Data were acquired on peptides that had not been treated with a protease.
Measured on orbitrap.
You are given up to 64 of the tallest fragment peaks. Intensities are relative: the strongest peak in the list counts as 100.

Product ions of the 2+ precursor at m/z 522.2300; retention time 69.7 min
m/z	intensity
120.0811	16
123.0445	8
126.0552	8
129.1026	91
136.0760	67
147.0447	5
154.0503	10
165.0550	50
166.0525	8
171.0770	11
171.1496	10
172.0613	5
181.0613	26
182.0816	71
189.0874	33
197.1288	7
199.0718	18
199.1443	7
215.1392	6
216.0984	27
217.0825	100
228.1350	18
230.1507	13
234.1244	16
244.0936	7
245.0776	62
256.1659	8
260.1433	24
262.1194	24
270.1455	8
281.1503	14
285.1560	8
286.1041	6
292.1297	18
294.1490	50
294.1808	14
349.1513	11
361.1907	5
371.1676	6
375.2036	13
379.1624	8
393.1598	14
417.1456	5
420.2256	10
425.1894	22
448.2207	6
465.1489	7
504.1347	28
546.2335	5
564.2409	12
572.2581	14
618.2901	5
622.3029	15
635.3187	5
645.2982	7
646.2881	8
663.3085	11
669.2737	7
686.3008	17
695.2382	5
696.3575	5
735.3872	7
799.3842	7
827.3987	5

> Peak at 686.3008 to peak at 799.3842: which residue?
The two peaks differ by 113.0834; this matches leucine or isoleucine (L/I), residue mass 113.0841.

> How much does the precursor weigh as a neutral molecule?
Neutral mass: 1042.445 Da; formula: (m/z − 1.00728) × 2.

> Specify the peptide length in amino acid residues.
Peptide length = 8 residues.

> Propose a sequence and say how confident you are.
DEINFMKM[Oxidation]
Confidence in the match: 0.98

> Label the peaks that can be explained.
166.0525 y1 +M[Oxidation]; 294.1490 y2 +K; 425.1894 y3 +M; 572.2581 y4 +F; 686.3008 y5 +N; 799.3842 y6 +I; 245.0776 b2 +DE; 230.1507 y2-CH4SO; 361.1907 y3-CH4SO; 622.3029 y5-CH4SO; 669.2737 y5-NH3; 735.3872 y6-CH4SO; 217.0825 a2; 375.2036 internal INF; 393.1598 internal NFM; 120.0811 immonium F

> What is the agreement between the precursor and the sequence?
Calculated m/z 522.2305 implies an error of -0.9 ppm.

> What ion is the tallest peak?
The m/z 217.0825 peak is a2, meaning the first 2 residues (DE), charge 1+, minus CO.

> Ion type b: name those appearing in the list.
b2.